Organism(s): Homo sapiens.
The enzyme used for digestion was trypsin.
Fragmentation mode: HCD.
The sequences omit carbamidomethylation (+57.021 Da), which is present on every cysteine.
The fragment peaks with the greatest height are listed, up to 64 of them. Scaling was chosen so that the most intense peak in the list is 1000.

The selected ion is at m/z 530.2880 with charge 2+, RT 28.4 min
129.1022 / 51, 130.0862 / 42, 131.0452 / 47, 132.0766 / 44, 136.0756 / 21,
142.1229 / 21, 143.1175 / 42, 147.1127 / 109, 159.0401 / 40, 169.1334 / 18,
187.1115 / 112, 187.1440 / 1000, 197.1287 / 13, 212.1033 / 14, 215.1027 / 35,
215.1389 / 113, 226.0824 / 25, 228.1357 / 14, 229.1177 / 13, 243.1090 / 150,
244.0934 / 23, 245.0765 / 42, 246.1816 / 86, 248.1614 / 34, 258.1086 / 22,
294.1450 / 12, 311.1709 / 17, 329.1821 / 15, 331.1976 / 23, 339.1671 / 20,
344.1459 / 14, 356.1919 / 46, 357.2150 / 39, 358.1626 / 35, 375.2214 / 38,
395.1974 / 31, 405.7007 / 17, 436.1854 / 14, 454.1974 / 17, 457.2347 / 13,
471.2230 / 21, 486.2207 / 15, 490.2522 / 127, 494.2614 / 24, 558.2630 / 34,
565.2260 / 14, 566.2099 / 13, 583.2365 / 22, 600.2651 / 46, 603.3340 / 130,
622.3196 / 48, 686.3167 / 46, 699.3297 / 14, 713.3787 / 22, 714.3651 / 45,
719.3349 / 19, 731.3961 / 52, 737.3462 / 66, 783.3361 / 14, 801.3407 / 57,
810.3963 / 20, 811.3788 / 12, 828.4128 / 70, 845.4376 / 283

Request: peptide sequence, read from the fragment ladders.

The uncharged mass of the precursor at m/z 530.2880 (2+) is 1058.561 Da.

The y ladder begins at 19.018 (water plus a proton) and is read from the C-terminus:
y1 147.1127: +128.0949 = K
y2 246.1816: +99.0689 = V
y3 375.2214: +129.0398 = E
y4 490.2522: +115.0308 = D
y5 603.3340: +113.0818 = L/I
y6 731.3961: +128.0621 = Q
y7 845.4376: +114.0415 = N
Step from the last y ion to MH+: 214.13 = a gap (could be L/I + T, in either order)

b-ion ladder, read starting at the N-terminus, from a single proton (1.007):
b2 215.1389: +214.1316 = a gap (could be L/I + T, in either order)
b3 329.1821: +114.0432 = N

Sequence with mass gaps: [214.1316 Da]NQLDEVK. Any L could be I.

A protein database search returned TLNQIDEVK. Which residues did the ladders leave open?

TL accounts for the 214.1316 gap (calc. 214.132).
The whole peptide comes to 1058.561 Da, against 1058.561 measured.

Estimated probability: 99%
Annotation: y1-H2O (129.1022) | y1-NH3 (130.0862) | y1 (147.1127) | a2 (187.1440) | b2-H2O (197.1287) | b2 (215.1389) | internal LN (228.1357) | internal ID (229.1177) | internal NQ (243.1090) | internal DE (245.0765) | y2 (246.1816) | b3-H2O (311.1709) | b3 (329.1821) | internal DEV (344.1459) | internal LNQ (356.1919) | y3-H2O (357.2150) | internal IDE (358.1626) | y3 (375.2214) | internal NQID (471.2230) | internal QIDE (486.2207) | y4 (490.2522) | y5 (603.3340) | y6-H2O (713.3787) | y6-NH3 (714.3651) | y6 (731.3961) | y7-NH3 (828.4128) | y7 (845.4376)